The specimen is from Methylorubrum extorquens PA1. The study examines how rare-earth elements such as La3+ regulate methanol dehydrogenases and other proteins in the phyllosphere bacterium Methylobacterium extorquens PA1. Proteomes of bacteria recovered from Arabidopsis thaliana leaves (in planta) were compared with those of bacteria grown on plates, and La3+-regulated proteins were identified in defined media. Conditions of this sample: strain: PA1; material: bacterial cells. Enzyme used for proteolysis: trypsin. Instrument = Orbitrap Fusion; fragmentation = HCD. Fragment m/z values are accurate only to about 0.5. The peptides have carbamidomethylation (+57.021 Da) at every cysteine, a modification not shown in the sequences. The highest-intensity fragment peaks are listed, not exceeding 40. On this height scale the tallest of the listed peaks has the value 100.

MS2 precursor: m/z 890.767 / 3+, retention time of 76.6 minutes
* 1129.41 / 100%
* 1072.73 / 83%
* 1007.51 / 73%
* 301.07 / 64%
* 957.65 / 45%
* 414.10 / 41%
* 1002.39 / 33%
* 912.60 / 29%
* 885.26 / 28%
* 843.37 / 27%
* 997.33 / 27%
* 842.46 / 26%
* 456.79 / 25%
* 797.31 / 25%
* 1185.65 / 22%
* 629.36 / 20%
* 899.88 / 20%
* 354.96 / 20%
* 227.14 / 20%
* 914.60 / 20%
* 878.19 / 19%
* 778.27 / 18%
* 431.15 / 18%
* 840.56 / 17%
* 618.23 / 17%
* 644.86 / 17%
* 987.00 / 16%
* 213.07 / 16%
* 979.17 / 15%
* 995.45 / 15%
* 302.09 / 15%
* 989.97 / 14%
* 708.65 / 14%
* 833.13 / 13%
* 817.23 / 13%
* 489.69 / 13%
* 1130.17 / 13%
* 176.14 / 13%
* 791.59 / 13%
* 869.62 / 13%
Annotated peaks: 301.07 b3, 414.10 b4, 431.15 y3, 456.79 y8^2+, 629.36 y5, 778.27 y13^2+, 797.31 y7-18, 842.46 y14^2+, 899.88 y15^2+, 912.60 y8, 957.65 y16^2+, 1072.73 y18^2+, 1129.41 y19^2+, 1185.65 y20^2+
Hits:
* DGQLIMVDDERFPLEPGETPQQR (confidence 0.90)
PTMs: none; Calculated monoisotopic mass: 2669.2755 Da; Explained intensity: 51%; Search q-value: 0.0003; Protein's organism: Methylorubrum extorquens; Measured neutral mass: 2669.279 Da